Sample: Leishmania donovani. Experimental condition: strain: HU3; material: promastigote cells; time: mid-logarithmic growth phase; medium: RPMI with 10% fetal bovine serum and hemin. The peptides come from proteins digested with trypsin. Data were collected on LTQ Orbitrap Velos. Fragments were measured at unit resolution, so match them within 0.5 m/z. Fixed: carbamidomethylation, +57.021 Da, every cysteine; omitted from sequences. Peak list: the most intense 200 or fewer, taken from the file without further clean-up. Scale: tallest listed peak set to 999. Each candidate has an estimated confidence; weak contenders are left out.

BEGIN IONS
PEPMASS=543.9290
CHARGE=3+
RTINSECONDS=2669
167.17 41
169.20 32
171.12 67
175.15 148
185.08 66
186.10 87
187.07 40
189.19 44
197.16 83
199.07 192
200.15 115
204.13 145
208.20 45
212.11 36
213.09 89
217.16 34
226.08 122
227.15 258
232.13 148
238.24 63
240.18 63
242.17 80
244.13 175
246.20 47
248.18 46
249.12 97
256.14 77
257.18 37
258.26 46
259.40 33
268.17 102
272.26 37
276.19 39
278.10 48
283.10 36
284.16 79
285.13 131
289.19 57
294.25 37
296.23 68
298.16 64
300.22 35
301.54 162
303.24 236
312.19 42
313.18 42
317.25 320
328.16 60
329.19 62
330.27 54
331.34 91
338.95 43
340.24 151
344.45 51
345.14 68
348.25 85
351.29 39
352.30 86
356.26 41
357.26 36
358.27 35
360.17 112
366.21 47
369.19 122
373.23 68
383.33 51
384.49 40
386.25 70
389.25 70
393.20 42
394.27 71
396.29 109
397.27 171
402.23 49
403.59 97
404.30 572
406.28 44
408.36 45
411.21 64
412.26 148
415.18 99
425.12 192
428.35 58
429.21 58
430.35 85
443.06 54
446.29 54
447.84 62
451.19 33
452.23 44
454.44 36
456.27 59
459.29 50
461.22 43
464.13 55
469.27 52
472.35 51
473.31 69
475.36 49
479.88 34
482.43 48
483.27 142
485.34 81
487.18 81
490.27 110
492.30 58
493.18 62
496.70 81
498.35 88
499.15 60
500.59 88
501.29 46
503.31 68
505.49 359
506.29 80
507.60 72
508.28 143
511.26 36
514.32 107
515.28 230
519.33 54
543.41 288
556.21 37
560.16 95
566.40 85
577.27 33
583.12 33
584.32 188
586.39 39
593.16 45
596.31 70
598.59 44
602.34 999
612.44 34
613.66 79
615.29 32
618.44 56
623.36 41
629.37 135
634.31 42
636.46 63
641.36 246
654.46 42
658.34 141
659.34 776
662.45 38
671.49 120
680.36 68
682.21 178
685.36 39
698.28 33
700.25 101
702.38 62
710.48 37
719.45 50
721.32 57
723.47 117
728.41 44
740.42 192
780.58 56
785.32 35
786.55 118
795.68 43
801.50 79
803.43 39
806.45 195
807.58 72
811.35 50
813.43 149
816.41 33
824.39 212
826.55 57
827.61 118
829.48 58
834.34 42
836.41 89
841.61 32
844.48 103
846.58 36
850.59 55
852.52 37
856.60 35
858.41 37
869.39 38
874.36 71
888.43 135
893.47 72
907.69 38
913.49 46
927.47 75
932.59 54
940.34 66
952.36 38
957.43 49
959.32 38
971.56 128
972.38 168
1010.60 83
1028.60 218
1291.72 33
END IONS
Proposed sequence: TPEGHASGSFGPTTAGR
Estimated probability: 0.99
Theoretical neutral mass: 1628.7543 Da
Error: +6.7 ppm
Intensity explained: 29%
Bond coverage: 12 of 16
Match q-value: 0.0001
Observed mass: 1628.765 Da
Interpreted peaks: a2 = 171.12, y1 = 175.15, b2 = 199.07, y2 = 232.13, a3 = 300.22, y3 = 303.24, b3 = 328.16, b8-H2O++ = 360.17, b8++ = 369.19, y4 = 404.30, y5 = 505.49, y6-H2O = 584.32, y6 = 602.34, y7-H2O = 641.36, y7 = 659.34, b7 = 680.36, y8 = 806.45, y8 isotope = 807.58, b9 = 824.39, y9 = 893.47, b10 = 971.56, b11 = 1028.60